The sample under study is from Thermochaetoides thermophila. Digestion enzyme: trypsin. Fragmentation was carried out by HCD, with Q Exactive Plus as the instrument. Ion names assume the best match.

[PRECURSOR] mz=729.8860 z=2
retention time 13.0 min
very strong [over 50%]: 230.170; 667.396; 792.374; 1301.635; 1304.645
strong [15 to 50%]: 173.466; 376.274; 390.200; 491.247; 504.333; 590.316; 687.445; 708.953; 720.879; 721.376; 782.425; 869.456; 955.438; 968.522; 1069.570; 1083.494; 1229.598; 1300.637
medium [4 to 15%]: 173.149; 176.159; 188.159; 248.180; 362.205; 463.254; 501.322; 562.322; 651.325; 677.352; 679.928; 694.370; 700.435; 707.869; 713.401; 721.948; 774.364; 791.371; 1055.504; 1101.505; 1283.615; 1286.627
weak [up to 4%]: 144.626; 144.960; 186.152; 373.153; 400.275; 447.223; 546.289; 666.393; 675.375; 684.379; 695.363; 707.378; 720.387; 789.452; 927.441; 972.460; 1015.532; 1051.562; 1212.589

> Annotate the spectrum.
y1 +K(+229.16)	376.274
y2 +Q	504.333
y3 +Y	667.396
y4 +D	782.425
y5 +S	869.456
y6 +V	968.522
y7 +T	1069.570
b1 +(+229.16)-C(+57.02)	390.200
b2 +T	491.247
b3 +V	590.316
b4 +S	677.352
b5 +D	792.374
b6 +Y	955.438
b7 +Q	1083.494
y7-H2O	1051.562
b5-H2O	774.364
a1	362.205
a2	463.254
a3	562.322
a6	927.441
a7	1055.504
precursor-H2O 2+	720.879
precursor-NH3 2+	721.376
whole tag	230.170

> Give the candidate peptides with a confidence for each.
(+229.16)-C(+57.02)TVSDYQK(+229.16) [0.99]

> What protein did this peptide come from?
Putative pab1-binding protein (CTHT_0061050, G0SF74, Chaetomium thermophilum), residues 158 to 165.

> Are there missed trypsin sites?
There are none.

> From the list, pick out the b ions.
b1, b2, b3, b4, b5, b6 and b7.

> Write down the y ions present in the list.
y1, y2, y3, y4, y5, y6 and y7.